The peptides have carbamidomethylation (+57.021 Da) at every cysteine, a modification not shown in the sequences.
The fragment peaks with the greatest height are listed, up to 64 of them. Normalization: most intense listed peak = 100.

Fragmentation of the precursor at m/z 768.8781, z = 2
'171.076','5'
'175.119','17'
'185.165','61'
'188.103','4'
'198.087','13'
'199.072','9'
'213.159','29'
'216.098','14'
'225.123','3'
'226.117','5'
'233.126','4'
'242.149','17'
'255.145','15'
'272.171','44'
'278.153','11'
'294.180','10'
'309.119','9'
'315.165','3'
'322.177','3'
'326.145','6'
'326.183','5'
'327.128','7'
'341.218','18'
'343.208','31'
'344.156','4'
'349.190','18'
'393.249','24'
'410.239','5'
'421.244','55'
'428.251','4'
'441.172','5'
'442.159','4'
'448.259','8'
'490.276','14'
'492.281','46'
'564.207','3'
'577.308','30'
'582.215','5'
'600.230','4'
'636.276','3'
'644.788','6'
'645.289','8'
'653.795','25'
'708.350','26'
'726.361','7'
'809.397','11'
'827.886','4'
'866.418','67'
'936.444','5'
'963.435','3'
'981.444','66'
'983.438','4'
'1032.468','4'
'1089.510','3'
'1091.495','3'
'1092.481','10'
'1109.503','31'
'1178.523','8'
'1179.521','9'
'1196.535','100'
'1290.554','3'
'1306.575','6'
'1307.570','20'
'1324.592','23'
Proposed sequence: VLQSQDGTMSFAPR 99%
Elemental formula: C65H105N19O22S | Calculated monoisotopic mass: 1535.7402 Da | Precursor error: +0.9 ppm | Cleavages seen: 12 of 13 | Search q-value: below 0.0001
Ion assignments:
* 175.119 = y1
* 185.165 = a2
* 188.103 = int(QS-CO)
* 198.087 = int(QS-H2O)
* 213.159 = b2
* 216.098 = int(QS)
* 242.149 = int(LQ)
* 255.145 = y2-NH3
* 272.171 = y2
* 326.145 = int(QSQ-H2O)
* 326.183 = y3-NH3
* 341.218 = b3
* 343.208 = y3
* 344.156 = int(QSQ)
* 410.239 = b4-H2O
* 428.251 = b4
* 490.276 = y4
* 577.308 = y5
* 653.795 = y12-H2O²⁺
* 708.350 = y6
* 809.397 = y7
* 866.418 = y8
* 963.435 = y9-H2O
* 981.444 = y9
* 1091.495 = y10-H2O
* 1092.481 = y10-NH3
* 1109.503 = y10
* 1178.523 = y11-H2O
* 1179.521 = y11-H2O iso1
* 1196.535 = y11
* 1306.575 = y12-H2O
* 1307.570 = y12-NH3
* 1324.592 = y12

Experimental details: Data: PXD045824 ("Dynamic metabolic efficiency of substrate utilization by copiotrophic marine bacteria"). Organisms in this study: Alteromonas macleodii and Ruegeria pomeroyi DSS-3. Experimental condition: strain: DSS-3; material: cells; medium: acetate. Enzymatic digestion was performed using trypsin. What were the spectra measured on? Orbitrap Fusion.